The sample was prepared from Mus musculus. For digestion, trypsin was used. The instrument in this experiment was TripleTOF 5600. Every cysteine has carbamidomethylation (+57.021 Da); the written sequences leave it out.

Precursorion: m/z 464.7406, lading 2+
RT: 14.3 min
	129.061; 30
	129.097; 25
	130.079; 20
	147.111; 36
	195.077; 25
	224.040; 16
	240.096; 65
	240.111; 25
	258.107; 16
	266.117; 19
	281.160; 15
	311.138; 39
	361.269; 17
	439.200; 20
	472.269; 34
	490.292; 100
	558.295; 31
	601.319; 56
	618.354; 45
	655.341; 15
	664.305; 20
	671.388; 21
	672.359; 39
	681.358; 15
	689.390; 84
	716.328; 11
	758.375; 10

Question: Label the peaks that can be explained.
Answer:
147.111,y(1)+ +K
490.292,y(4)+ +ETL
618.354,y(5)+ +Q
689.390,y(6)+ +A
240.096,b(2)+ +[-17.0265]-QQ
311.138,b(3)+ +A
439.200,b(4)+ +Q
601.319,y(5)-NH3+
671.388,y(6)-H2O+
672.359,y(6)-NH3+

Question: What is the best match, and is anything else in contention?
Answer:
1. [-17.0265]-QQAQETLK	99%

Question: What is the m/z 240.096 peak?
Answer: For m/z 240.096, the assignment is b(2)+: the first 2 residues (QQ), charge 1+.

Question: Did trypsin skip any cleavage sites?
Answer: No site was missed.